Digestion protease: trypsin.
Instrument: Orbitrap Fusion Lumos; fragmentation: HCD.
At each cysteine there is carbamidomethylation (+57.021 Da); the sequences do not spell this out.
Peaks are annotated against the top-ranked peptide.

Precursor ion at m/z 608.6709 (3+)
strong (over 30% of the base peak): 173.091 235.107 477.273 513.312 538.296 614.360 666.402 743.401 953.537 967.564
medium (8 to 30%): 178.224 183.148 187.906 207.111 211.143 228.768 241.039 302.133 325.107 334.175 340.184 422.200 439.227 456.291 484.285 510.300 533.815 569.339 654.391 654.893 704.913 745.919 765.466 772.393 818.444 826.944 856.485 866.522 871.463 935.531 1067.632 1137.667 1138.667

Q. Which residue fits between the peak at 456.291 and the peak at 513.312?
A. Spacing 57.021 -> glycine (G), residue mass 57.021.

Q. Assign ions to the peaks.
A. {"y4": 456.291, "y5": 513.312, "y6": 614.360, "y7": 743.401, "y8": 856.485, "y9": 953.537, "y9^2+": 477.273, "y15^2+": 745.919, "b2": 235.107, "b3": 334.175, "b8": 772.393, "b9": 871.463, "y9-18": 935.531, "a2": 207.111, "PL-28 internal": 183.148, "PL internal": 211.143, "PLE internal": 340.184, "PGLGN internal": 439.227, "PGLGNV internal": 538.296}

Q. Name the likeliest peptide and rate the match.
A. YAVPGLGNVPLETGPLAR
Probability: 0.99
Probable second peptide in the scan: TAEDTGLAVTTVAHLLGR [z=3] - b2 173.091, b3 302.133, y6 666.402, y7 765.466, y8 866.522, y9 967.564, y11 1137.667